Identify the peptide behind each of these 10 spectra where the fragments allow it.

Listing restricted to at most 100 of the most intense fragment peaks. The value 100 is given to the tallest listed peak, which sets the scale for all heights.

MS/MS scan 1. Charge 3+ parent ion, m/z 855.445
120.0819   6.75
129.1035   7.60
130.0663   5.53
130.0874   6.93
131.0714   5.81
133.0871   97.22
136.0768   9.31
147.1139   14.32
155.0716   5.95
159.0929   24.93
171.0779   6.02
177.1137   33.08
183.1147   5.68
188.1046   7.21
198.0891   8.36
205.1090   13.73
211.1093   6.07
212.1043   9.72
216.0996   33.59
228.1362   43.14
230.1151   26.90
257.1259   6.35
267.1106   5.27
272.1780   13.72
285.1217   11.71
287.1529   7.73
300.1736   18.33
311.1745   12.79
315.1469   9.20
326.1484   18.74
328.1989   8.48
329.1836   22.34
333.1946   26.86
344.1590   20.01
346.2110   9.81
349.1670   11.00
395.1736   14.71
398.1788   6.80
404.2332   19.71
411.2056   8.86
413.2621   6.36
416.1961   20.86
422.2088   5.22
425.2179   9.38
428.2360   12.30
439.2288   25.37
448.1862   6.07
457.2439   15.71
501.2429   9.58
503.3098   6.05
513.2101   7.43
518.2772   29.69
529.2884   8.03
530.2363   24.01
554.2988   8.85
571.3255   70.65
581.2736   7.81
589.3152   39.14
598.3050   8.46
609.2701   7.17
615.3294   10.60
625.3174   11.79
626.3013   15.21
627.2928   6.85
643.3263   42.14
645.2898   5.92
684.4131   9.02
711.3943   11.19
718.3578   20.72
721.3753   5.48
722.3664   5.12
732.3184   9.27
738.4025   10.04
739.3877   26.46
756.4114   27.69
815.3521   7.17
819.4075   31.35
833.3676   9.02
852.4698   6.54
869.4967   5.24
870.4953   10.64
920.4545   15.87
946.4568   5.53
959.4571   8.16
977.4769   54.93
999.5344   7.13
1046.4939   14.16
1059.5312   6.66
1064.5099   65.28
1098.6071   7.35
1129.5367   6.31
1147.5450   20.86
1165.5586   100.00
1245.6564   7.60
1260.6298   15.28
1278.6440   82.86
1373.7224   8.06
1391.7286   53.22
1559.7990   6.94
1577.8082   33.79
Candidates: unknown
Measured neutral mass: 2563.313 Da

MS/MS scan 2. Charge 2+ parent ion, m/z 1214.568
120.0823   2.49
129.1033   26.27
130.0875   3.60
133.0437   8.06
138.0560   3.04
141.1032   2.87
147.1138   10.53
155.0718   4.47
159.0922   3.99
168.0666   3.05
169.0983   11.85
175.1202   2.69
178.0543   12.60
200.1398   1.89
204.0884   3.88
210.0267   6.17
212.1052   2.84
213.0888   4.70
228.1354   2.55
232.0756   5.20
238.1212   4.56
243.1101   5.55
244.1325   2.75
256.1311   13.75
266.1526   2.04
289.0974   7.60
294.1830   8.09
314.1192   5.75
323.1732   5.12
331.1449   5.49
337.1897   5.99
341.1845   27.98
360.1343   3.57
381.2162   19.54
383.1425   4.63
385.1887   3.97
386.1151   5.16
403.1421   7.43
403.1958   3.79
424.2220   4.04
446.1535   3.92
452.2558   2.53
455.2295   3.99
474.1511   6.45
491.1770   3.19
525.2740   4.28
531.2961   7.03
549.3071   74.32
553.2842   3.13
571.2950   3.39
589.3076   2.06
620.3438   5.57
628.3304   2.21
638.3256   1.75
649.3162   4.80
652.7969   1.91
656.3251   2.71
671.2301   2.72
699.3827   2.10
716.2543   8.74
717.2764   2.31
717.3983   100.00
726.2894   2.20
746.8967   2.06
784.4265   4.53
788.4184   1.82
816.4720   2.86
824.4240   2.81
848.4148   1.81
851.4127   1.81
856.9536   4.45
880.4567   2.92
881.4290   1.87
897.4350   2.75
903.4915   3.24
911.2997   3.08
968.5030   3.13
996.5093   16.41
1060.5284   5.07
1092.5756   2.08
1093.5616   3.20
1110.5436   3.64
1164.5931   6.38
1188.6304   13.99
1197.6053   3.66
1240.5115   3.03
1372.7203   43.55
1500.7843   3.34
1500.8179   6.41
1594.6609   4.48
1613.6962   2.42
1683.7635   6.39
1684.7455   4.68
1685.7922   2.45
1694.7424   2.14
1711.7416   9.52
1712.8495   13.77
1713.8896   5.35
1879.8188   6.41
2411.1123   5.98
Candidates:
  C[Pyro-carbamidomethyl]VAC[Carbamidomethyl]QNPDKPSPSTSVPAPASFK | likely, 70%
Measured neutral mass: 2427.121 Da
Explained peaks: 717.3983 (y7) | 549.3071 (y5) | 1372.7203 (y14) | 341.1845 (int. PDK) | 129.1033 (y1-H2O) | 381.2162 (y3) | 1188.6304 (y12) | 256.1311 (int. PAS) | 169.0983 (int. PA) | 147.1138 (y1) | 1711.7416 (b16) | 716.2543 (b6) | 294.1830 (y2) | 133.0437 (C(cam) immonium) | 289.0974 (int. C[Carbamidomethyl]Q) | 403.1421 (int. C[Carbamidomethyl]QN) | 531.2961 (y5-H2O) | 474.1511 (b4) | 1500.8179 (y15) | 1683.7635 (a16) | 337.1897 (int. PAPA) | 314.1192 (b3) | 620.3438 (y6) | 243.1101 (int. QN) | 331.1449 (int. VAC[Carbamidomethyl]) | 232.0756 (int. AC[Carbamidomethyl]) | 213.0888 (int. PD) | 238.1212 (int. PAS-H2O) | 1594.6609 (b15-H2O) | 856.9536 (y17++) | 525.2740 (int. PDKPS) | 424.2220 (int. PAPAS) | 455.2295 (int. NPDK) | 446.1535 (a4) | 130.0875 (y1-NH3) | 360.1343 (int. AC[Carbamidomethyl]Q) | 571.2950 (int. PAPASF) | 903.4915 (y9) | 1240.5115 (b11) | 141.1032 (int. PA-CO) | 816.4720 (y8) | 212.1052 (int. NP) | 244.1325 (int. DK) | 452.2558 (y4) | 120.0823 (F immonium) | 699.3827 (y7-H2O) | 266.1526 (int. PAP)

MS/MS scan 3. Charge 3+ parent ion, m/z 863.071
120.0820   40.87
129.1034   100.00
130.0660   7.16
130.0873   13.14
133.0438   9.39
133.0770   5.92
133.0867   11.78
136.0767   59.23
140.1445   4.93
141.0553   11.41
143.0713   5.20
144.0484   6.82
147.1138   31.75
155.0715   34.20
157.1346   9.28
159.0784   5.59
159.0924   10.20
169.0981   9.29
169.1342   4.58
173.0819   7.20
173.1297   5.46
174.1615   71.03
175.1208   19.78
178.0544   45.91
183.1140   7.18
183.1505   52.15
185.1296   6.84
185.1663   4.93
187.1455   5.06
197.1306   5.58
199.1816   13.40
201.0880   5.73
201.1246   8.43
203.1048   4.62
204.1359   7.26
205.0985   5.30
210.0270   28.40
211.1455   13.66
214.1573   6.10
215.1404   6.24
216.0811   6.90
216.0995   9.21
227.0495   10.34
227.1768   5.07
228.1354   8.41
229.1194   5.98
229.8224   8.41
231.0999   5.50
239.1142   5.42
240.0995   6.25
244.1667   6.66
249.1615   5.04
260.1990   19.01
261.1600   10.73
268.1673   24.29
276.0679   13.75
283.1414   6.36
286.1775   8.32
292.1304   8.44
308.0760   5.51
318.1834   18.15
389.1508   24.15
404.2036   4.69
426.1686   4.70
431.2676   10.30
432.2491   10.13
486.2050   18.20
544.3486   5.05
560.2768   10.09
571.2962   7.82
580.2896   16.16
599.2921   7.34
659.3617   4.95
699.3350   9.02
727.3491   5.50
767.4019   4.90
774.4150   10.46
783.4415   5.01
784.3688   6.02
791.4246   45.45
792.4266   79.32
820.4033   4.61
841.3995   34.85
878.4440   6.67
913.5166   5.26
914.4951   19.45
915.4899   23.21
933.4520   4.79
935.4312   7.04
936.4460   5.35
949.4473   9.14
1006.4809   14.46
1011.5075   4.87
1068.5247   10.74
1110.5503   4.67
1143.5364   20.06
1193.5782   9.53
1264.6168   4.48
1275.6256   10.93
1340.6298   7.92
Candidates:
  PIC[Carbamidomethyl]DLISDM[Oxidation]GNLVHATNSEEDIK | probable, 90%
Modified residues: carbamidomethylation on C3 and oxidation on M9
Species: Homo sapiens
Measured neutral mass: 2586.191 Da
Explained peaks: 129.1034 (y1-H2O) | 183.1505 (a2) | 147.1138 (y1) | 1143.5364 (y10) | 260.1990 (y2) | 486.2050 (b4) | 1006.4809 (y9) | 211.1455 (b2) | 130.0873 (y1-NH3) | 133.0438 (C(cam) immonium) | 571.2962 (a5) | 599.2921 (b5) | 935.4312 (y8)

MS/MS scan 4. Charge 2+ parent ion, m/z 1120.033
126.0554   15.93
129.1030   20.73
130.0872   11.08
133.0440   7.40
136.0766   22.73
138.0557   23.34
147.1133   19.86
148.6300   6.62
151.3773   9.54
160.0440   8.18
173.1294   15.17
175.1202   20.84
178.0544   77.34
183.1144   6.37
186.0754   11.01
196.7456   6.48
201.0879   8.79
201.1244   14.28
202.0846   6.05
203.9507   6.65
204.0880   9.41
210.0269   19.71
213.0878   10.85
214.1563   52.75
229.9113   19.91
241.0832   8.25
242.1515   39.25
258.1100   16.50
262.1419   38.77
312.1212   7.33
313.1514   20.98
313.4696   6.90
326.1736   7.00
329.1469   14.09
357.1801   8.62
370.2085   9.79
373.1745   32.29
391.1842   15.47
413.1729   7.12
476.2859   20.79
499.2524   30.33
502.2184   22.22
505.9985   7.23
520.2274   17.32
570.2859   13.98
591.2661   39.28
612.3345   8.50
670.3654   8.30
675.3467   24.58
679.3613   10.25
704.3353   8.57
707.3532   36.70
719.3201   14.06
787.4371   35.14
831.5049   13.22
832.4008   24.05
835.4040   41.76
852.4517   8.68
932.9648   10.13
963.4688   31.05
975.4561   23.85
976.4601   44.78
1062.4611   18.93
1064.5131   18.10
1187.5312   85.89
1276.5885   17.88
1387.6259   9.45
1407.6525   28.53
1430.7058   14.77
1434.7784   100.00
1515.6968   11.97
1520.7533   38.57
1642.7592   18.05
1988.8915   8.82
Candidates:
  [Carbamidomethyl]-ALQEAHQQTLDDLQAEEDK | likely, 70%
Measured neutral mass: 2238.051 Da
Explained peaks: 214.1563 (a2) | 835.4040 (b7) | 591.2661 (y5) | 242.1515 (b2) | 262.1419 (y2) | 1520.7533 (b13) | 707.3532 (b6) | 373.1745 (y3-H2O) | 963.4688 (b8) | 499.2524 (b4) | 1407.6525 (b12) | 832.4008 (y7) | 502.2184 (y4-H2O) | 129.1030 (y1-H2O) | 147.1133 (y1) | 1062.4611 (y9) | 1064.5131 (b9) | 1276.5885 (y11) | 520.2274 (y4) | 258.1100 (int. QE) | 391.1842 (y3) | 329.1469 (int. QEA) | 719.3201 (y6) | 570.2859 (b5) | 1515.6968 (y13-NH3) | 130.0872 (y1-NH3) | 370.2085 (b3) | 1387.6259 (y12-NH3) | 201.0879 (int. EA) | 357.1801 (int. DLQ) | 704.3353 (b12++)

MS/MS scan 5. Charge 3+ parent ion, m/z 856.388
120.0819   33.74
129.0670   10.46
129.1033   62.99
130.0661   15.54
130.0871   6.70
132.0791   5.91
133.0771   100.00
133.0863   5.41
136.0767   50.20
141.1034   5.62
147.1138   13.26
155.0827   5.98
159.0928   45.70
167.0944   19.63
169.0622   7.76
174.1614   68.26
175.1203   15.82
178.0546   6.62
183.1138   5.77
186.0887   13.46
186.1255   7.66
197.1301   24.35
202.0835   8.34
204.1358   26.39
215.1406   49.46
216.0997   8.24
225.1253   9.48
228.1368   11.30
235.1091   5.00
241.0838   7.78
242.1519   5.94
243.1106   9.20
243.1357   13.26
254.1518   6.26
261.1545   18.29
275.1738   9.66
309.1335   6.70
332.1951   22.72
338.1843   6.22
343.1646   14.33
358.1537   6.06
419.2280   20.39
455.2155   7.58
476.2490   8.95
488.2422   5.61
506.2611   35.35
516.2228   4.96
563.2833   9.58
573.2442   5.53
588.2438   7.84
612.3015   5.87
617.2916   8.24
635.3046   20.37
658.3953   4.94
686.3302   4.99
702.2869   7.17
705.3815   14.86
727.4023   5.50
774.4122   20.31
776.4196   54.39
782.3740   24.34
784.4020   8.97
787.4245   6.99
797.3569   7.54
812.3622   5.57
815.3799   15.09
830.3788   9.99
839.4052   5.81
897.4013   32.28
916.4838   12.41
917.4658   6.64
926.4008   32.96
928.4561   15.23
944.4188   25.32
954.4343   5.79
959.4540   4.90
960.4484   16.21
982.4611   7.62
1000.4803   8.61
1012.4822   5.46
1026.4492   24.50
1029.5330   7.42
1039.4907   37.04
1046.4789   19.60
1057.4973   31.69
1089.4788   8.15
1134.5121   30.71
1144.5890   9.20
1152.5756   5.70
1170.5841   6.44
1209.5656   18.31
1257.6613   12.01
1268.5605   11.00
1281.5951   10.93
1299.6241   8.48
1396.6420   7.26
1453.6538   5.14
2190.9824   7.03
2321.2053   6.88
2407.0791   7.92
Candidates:
  EIETYH[Carbamidomethyl]NLLEGGQEDFESSGAGK | likely, 70%
Measured neutral mass: 2566.142 Da
Explained peaks: 129.1033 (y1-H2O) | 136.0767 (Y immonium) | 215.1406 (a2) | 1039.4907 (b8-H2O) | 506.2611 (y6) | 120.0819 (F immonium) | 926.4008 (b7-H2O) | 897.4013 (y9) | 1057.4973 (b8) | 204.1358 (y2) | 944.4188 (b7) | 1026.4492 (y10) | 782.3740 (y8) | 332.1951 (y4) | 419.2280 (y5) | 635.3046 (y7) | 186.0887 (int. GAG) | 147.1138 (y1) | 243.1357 (b2) | 830.3788 (b6) | 275.1738 (y3) | 225.1253 (b2-H2O) | 243.1106 (int. GGQ) | 1299.6241 (b10) | 216.0997 (int. SGA) | 617.2916 (y7-H2O) | 588.2438 (int. ETYH[Carbamidomethyl]) | 186.1255 (y2-H2O) | 455.2155 (b4-H2O) | 1396.6420 (b12-NH3) | 130.0871 (y1-NH3) | 1170.5841 (b9) | 1152.5756 (b9-H2O) | 812.3622 (b6-H2O) | 573.2442 (int. TYH[Carbamidomethyl]N)

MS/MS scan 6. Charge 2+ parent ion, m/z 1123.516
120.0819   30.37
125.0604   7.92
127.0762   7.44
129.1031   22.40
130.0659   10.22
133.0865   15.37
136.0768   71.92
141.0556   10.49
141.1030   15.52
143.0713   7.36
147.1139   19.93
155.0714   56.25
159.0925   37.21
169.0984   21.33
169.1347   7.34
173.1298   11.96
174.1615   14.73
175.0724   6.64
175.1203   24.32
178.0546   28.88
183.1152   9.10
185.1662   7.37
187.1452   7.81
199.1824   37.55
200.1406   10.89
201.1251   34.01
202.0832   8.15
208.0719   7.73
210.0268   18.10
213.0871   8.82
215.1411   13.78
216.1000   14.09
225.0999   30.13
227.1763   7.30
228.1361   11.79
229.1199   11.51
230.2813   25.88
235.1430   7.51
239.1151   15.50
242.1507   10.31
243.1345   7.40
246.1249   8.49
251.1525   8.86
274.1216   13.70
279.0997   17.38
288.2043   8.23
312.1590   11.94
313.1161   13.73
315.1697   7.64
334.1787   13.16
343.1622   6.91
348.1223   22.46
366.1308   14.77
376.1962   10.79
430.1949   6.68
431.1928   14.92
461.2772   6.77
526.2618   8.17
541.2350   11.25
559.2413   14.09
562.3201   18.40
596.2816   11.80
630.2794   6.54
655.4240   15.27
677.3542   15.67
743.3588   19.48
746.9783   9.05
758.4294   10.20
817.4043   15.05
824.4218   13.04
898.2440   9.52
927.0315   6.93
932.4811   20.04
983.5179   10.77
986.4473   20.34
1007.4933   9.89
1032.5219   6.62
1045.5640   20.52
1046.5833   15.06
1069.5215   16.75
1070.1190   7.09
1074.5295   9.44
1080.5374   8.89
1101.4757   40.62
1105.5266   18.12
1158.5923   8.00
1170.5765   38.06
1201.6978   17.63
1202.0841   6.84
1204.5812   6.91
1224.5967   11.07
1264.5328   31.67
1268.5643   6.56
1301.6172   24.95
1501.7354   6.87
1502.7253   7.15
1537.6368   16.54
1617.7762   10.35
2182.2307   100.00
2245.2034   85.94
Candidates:
  DLNSQ[Deamidated]ADSLMTSSAFDTSQVK | probable, 95%
Modified residues: deamidation on Q5
Species: Homo sapiens
Measured neutral mass: 2245.017 Da
Explained peaks: 1170.5765 (y11) | 201.1251 (a2) | 1264.5328 (b12) | 120.0819 (F immonium) | 1301.6172 (y12) | 129.1031 (y1-H2O) | 147.1139 (y1) | 562.3201 (y5) | 1069.5215 (y10) | 677.3542 (y6) | 559.2413 (b5) | 824.4218 (y7) | 229.1199 (b2) | 541.2350 (b5-H2O) | 526.2618 (y10-H2O++) | 315.1697 (a3) | 343.1622 (b3) | 1501.7354 (y14) | 461.2772 (y4) | 430.1949 (b4) | 630.2794 (b6)

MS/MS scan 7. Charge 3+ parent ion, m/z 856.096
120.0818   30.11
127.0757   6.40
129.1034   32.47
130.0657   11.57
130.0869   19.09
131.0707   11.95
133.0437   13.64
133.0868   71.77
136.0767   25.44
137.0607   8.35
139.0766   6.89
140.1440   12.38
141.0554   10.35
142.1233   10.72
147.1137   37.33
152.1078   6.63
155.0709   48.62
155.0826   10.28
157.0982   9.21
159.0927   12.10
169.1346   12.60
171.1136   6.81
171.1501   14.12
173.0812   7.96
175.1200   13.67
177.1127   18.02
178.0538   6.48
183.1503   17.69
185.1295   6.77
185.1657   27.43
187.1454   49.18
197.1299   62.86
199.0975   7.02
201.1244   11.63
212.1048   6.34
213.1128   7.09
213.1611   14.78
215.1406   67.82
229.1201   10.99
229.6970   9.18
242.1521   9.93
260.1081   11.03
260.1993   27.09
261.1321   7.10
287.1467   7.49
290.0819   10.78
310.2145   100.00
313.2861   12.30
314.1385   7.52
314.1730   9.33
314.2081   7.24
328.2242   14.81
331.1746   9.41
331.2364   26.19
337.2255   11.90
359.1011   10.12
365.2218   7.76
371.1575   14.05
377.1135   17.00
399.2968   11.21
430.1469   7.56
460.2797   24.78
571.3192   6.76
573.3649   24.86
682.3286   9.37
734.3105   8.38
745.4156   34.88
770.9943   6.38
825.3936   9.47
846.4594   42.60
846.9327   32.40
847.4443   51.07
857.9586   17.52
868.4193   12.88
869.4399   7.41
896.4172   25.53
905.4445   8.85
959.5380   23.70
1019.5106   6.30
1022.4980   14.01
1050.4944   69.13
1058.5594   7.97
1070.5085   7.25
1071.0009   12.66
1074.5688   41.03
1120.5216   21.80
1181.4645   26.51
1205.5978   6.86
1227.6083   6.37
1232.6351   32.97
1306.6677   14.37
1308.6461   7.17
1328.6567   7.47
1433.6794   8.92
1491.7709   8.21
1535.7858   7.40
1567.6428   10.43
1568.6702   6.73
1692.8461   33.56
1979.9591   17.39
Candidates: no peptide assigned
Measured neutral mass: 2565.266 Da

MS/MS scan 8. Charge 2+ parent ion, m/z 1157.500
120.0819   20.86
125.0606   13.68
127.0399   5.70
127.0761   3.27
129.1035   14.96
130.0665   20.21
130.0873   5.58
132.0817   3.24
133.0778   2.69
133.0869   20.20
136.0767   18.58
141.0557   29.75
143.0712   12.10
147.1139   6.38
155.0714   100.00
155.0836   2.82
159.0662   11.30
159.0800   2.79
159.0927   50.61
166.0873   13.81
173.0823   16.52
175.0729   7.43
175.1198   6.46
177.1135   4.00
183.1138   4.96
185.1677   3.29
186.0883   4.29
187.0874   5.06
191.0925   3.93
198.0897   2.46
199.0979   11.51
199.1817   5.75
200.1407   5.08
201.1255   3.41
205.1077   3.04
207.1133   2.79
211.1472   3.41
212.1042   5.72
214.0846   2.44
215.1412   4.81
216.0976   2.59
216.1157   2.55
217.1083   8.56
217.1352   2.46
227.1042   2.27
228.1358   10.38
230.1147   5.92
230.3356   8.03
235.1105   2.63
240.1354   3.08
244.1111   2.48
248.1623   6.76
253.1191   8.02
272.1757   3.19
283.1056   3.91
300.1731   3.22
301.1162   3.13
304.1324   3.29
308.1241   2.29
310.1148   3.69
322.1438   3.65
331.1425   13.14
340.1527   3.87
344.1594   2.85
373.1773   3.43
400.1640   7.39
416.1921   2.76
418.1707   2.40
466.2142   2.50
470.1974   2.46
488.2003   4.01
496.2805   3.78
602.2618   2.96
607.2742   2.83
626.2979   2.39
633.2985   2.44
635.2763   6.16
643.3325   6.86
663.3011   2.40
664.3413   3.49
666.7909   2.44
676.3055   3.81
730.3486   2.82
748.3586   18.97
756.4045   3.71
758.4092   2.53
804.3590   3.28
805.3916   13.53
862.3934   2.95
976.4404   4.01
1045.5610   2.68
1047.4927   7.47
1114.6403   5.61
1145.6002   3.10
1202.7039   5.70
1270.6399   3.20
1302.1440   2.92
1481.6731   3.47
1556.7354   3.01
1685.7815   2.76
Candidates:
  KEDDFLNNAM[Oxidation]SSLYSGWSSF | confident, 99%
Modified residues: oxidation on M10
Species: Homo sapiens
Measured neutral mass: 2312.985 Da
Explained peaks: 159.0927 (W immonium) | 120.0819 (F immonium) | 748.3586 (b6) | 136.0767 (Y immonium) | 166.0873 (y1) | 331.1425 (int. SGW) | 253.1191 (y2) | 1047.4927 (b9) | 635.2763 (b5) | 976.4404 (b8) | 488.2003 (b4) | 340.1527 (y3) | 322.1438 (y3-H2O) | 1481.6731 (b13) | 373.1773 (b3) | 240.1354 (b2-H2O) | 862.3934 (b7) | 607.2742 (a5) | 730.3486 (b6-H2O) | 235.1105 (y2-H2O) | 470.1974 (b4-H2O) | 308.1241 (int. YSG)

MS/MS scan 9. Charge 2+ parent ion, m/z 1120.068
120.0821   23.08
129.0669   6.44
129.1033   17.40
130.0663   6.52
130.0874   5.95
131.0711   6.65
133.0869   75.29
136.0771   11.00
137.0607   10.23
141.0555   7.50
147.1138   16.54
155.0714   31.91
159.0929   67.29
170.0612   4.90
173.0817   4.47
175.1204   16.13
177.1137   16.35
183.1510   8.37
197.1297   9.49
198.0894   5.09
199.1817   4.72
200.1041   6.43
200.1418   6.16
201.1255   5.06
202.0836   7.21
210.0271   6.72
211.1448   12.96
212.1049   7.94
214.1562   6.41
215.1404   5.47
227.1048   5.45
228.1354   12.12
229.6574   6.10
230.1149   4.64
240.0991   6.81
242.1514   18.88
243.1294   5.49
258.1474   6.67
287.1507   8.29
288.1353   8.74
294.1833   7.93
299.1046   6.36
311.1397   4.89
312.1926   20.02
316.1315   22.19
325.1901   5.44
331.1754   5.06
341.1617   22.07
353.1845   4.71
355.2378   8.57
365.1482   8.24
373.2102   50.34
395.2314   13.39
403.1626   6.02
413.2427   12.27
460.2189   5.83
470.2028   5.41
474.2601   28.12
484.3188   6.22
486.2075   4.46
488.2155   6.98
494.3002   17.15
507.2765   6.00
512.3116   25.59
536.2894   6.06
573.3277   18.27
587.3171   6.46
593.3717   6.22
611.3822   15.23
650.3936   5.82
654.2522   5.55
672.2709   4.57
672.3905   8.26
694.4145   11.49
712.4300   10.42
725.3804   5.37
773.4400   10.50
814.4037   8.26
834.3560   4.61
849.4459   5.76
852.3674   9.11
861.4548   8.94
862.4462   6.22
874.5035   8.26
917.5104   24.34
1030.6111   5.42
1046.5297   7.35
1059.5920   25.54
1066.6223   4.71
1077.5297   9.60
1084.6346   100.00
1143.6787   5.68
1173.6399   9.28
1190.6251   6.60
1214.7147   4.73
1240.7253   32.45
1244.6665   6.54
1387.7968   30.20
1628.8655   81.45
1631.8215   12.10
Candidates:
  ATWESNYFGVPLTTVVTPEK | confident, 99%
Modified residues: none
Species: Homo sapiens
Measured neutral mass: 2238.121 Da
Explained peaks: 1084.6346 (y10) | 159.0929 (W immonium) | 373.2102 (y3) | 1240.7253 (y12) | 1387.7968 (y13) | 474.2601 (y4) | 512.3116 (int. PLTTV) | 120.0821 (F immonium) | 341.1617 (b3-H2O) | 312.1926 (int. PLT) | 573.3277 (y5) | 129.1033 (y1-H2O) | 147.1138 (y1) | 611.3822 (int. PLTTVV) | 413.2427 (int. PLTT) | 136.0771 (Y immonium) | 773.4400 (y7) | 852.3674 (b7) | 672.3905 (y6) | 874.5035 (y8) | 365.1482 (int. SNY) | 294.1833 (int. PLT-H2O) | 488.2155 (b4) | 258.1474 (y2-H2O) | 403.1626 (int. WES) | 130.0874 (y1-NH3) | 460.2189 (a4) | 470.2028 (b4-H2O) | 331.1754 (a3) | 1066.6223 (y10-H2O) | 834.3560 (b7-H2O) | 672.2709 (b6-NH3)

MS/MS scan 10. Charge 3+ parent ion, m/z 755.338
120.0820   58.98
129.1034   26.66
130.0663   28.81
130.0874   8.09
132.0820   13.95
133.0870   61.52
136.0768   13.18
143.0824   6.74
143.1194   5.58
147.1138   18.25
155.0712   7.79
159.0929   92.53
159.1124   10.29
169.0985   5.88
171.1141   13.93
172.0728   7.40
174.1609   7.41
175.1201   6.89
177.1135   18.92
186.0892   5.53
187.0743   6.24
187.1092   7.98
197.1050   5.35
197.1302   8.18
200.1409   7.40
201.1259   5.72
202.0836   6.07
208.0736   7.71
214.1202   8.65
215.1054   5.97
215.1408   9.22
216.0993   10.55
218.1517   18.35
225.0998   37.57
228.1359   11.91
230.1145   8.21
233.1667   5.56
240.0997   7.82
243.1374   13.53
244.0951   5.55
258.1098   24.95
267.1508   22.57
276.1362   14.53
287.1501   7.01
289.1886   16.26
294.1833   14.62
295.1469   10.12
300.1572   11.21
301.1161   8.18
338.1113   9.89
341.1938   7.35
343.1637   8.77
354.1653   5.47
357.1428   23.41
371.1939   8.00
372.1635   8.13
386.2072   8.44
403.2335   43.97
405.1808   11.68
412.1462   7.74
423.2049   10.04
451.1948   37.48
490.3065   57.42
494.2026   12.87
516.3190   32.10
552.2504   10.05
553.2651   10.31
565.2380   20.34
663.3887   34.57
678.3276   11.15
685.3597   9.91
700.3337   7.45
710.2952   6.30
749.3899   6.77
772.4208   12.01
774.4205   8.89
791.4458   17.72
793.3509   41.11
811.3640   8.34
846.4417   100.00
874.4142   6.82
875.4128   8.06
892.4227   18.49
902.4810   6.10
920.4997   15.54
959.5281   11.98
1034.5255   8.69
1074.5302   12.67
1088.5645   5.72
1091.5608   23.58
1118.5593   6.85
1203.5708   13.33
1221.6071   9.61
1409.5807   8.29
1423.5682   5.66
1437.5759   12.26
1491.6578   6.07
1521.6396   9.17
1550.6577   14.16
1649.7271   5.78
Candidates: unassigned
Measured neutral mass: 2262.992 Da

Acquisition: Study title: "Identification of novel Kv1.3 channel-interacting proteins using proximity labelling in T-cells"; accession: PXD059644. The sample originates from Homo sapiens. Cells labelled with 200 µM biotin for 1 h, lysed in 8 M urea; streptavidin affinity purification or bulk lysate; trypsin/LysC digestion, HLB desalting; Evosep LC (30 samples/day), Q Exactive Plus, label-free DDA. The proteins were cleaved with trypsin. Fragment peaks have been charge-reduced to 1+ wherever their charge could be determined.